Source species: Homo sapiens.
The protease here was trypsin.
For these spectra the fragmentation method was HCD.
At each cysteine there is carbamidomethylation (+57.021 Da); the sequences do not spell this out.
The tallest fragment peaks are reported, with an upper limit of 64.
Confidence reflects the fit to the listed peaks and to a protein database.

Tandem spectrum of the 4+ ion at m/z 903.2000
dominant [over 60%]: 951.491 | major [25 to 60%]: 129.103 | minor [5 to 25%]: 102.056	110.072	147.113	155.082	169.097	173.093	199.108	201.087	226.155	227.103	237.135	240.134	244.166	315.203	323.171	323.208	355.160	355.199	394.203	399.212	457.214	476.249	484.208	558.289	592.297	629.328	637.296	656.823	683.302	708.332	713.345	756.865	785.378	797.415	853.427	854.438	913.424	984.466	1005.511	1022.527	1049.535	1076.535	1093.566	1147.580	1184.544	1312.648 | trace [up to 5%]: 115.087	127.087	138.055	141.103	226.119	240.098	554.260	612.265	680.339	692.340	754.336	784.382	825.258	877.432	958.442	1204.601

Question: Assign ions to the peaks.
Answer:
147.113	y1 +K
244.166	y2 +P
315.203	y3 +A
558.289	y6 +GGE
629.328	y7 +A
797.415	y9 +PA
399.212	y9 2+
854.438	y10 +G
951.491	y11 +P
476.249	y11 2+
1022.527	y12 +A
1093.566	y13 +A
1049.535	y22 2+
201.087	b2 +AE
913.424	b9
457.214	b9 2+
984.466	b10 +A
1184.544	b12 +EA
1312.648	b13 +K
656.823	b13 2+
692.340	b14 2+ +A
756.865	b15 2+ +E
129.103	y1-H2O
226.155	y2-H2O
1005.511	y12-NH3
1076.535	y13-NH3
1204.601	y14-NH3
173.093	a2
127.087	PG-CO internal
141.103	AP-CO internal
155.082	PG internal
169.097	AP internal
199.108	EP-CO internal
226.119	APG internal
227.103	EP internal
240.134	AAP internal
323.171	APGP internal
323.208	PPK internal
355.160	PEQ internal
355.199	PEK internal
484.208	PEQE internal
612.265	PEQEQ internal
683.302	PEQEQA internal
102.056	immonium E

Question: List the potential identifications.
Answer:
1. AEPEKTEGAAEAKAEPPKAPEQEQAAPGPAAGGEAPK	confident, 99%

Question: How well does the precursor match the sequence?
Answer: From the calculated m/z, 903.1971, an error of +3.2 ppm follows.

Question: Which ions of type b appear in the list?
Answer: b2, b9, b10, b12, b13, b14 and b15.

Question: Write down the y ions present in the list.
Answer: y1, y2, y3, y6, y7, y9, y10, y11, y12, y13 and y22.